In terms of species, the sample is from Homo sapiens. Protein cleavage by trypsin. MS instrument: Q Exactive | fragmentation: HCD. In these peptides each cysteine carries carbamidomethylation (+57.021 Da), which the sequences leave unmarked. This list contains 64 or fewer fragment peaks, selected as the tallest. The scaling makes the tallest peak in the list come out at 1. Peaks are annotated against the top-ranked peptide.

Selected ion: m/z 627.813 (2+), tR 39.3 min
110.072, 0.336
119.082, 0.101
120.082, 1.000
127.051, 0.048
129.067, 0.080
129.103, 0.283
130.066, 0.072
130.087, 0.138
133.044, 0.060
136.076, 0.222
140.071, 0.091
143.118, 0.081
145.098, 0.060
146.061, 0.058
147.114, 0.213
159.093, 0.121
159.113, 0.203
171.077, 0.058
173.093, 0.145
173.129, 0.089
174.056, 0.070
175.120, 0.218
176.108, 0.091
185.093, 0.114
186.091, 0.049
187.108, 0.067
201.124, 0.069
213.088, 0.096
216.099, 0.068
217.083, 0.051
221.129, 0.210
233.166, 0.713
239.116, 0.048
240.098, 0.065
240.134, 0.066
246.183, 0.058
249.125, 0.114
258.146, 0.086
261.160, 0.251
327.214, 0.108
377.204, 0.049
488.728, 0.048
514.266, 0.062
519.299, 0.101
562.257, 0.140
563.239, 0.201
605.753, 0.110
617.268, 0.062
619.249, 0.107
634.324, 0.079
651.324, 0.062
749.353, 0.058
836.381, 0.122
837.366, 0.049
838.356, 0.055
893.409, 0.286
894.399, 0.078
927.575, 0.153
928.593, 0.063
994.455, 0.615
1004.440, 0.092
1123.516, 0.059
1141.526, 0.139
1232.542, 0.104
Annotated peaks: y1 +K 147.114, y2 +V 246.183, y4 +CL 519.299, y5 +D 634.324, y6 +D 749.353, y7 +S 836.381, y8 +G 893.409, y9 +T 994.455, y10 +F 1141.526, b2 +IF 261.160, y1-H2O 129.103, y1-NH3 130.087, y9-H2O++ 488.728, y10-H2O 1123.516, y10-H2O++ 562.257, a2 233.166, int FT-CO 221.129, int FT 249.125, immonium F 120.082, immonium C(cam) 133.044
Suggested sequence: IFTGSDDCLVK
Assignment confidence: confident, 99%
Mods: only the fixed ones; Elemental formula: C54H87N13O19S; Monoisotopic mass: 1253.5962 Da; Share of listed intensity explained: 52%; Bonds covered: 9 of 10; Neutral mass: 1253.611 Da